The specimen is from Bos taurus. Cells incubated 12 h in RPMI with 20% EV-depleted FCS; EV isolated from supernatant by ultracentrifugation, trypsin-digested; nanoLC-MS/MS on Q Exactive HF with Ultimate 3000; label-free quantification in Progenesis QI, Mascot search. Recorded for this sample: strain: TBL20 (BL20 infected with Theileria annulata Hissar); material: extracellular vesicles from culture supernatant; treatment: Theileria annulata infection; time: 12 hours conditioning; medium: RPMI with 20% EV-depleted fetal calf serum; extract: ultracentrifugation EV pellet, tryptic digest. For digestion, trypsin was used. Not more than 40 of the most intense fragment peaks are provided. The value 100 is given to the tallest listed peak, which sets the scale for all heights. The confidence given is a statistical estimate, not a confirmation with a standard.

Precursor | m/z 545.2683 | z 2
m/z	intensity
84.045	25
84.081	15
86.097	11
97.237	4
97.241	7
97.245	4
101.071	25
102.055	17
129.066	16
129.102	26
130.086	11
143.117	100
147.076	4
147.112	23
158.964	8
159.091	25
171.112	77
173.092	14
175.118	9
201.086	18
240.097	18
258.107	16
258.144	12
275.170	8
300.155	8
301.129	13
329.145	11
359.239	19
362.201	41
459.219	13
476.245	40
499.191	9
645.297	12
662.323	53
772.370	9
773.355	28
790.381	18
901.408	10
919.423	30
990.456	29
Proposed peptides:
#1 VAEQWNSQK | 99%
Mods: none
Molecular formula: C47H72N14O16
Calculated mass: 1088.5251 Da
Precursor error: -2.8 ppm
Explained intensity: 89%
Backbone bonds with an ion: 8 of 8
Residues the ladder does not order: none
Fragment annotation:
  147.112 y1
  275.170 y2
  362.201 y3
  476.245 y4
  662.323 y5
  790.381 y6
  919.423 y7
  990.456 y8
  171.112 b2
  300.155 b3
  129.102 y1-18
  130.086 y1-17
  258.144 y2-17
  459.219 y4-17
  645.297 y5-17
  772.370 y6-18
  773.355 y6-17
  901.408 y7-18
  143.117 a2
  173.092 internal AE-28
  201.086 internal AE
  240.097 internal EQ-18
  258.107 internal EQ
  301.129 internal WN
  329.145 internal AEQ
  84.045 Imm-E-18
  84.081 Imm-K-17
  101.071 Imm-Q
  102.055 Imm-E
  159.091 Imm-W